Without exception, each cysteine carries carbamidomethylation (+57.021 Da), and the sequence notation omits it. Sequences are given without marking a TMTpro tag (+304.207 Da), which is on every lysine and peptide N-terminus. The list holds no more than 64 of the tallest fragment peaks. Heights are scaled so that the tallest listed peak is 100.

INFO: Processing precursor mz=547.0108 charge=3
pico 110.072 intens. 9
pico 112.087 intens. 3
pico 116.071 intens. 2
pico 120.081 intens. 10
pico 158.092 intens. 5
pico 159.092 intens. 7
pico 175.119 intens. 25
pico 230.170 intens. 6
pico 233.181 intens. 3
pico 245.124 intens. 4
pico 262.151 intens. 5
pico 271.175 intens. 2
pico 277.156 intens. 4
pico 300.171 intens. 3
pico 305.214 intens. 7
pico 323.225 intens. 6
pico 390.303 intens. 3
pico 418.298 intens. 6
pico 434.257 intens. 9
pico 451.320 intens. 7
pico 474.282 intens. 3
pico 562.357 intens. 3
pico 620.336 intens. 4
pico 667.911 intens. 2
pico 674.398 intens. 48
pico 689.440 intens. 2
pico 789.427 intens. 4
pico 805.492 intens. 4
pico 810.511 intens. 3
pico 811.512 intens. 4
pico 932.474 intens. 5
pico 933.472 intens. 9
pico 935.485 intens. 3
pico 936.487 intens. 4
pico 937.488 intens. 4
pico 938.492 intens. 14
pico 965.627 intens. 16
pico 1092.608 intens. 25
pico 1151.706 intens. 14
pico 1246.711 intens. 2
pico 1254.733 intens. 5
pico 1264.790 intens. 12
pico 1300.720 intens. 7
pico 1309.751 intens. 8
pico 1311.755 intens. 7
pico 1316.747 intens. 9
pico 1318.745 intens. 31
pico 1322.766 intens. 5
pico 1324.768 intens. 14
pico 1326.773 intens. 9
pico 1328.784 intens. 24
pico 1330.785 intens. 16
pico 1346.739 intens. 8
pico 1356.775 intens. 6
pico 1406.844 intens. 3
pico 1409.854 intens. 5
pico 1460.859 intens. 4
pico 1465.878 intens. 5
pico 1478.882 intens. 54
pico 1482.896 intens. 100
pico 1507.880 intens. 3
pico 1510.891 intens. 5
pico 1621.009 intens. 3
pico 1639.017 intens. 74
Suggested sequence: LKDWLISR
Assignment confidence: 99%
Competing matches: none close
Modified residues: only the fixed ones | Chemical formula: C64[13C]14H129N15[15N]4O18 | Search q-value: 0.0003 | From protein: leucine--tRNA ligase (LARS2, A0A9F2NQ82) | Protein's organism: Python bivittatus | Observed mass: 1638.011 Da
What each peak is:
112.087	Imm-R-NH3
158.092	y1-NH3
159.092	Imm-W
175.119	y1
245.124	y2-NH3
262.151	y2
305.214	intact tag
390.303	a1
418.298	b1
674.398	y5
689.440	b6++
789.427	y6
965.627	b3
1151.706	b4
1264.790	b5
1639.017	p

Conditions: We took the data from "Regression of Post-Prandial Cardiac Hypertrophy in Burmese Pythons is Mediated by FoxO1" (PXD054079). The biological source of the sample is Python bivittatus. Sample details: material: heart ventricle tissue; mixed: pooled feeding timepoints (TMT multiplex). The proteins underwent trypsin digestion. The data come from Q Exactive HF-X. Fragment m/z values are singly charged equivalents where a charge could be assigned, and as recorded otherwise.